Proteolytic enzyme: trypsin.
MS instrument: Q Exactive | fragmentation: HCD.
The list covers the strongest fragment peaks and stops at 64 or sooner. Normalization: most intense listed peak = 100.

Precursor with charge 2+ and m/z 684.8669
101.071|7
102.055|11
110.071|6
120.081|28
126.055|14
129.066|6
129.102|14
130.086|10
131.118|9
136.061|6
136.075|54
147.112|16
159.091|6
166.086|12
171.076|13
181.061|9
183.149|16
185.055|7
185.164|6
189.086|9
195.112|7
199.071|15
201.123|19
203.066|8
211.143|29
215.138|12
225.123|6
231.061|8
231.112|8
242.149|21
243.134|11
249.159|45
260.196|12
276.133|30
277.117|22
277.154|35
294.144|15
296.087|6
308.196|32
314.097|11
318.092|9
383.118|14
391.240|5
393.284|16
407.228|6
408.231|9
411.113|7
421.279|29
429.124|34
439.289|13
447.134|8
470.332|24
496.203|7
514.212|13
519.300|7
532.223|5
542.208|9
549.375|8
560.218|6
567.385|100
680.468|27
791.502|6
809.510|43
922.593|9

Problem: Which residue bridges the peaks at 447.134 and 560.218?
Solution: Here the gap is 113.084, a match for leucine or isoleucine (L/I) with its residue mass of 113.084.

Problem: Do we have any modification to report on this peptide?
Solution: No, none.

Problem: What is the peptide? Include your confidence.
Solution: ESDDIELPPLIK 0.99

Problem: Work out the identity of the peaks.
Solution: 102.06 a1, 129.10 y1-H2O, 130.09 y1-NH3, 147.11 y1, 189.09 a2, 199.07 b2-H2O, 260.20 y2, 308.20 int. LPP, 314.10 b3-H2O, 318.09 int. SDD, 421.28 int. LPPL, 429.12 b4-H2O, 447.13 b4, 470.33 y4, 532.22 a5, 542.21 b5-H2O, 560.22 b5, 567.39 y5, 680.47 y6, 791.50 y7-H2O, 809.51 y7, 922.59 y8

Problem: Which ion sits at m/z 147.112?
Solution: Identity of m/z 147.112: y1 - the last residue (K), charge 1+.

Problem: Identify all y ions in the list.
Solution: y1, y2, y4, y5, y6, y7 and y8.

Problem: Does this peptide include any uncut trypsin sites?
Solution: Zero.

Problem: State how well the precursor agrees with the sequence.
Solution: Error in ppm: +0.6 (calculated m/z 684.8665).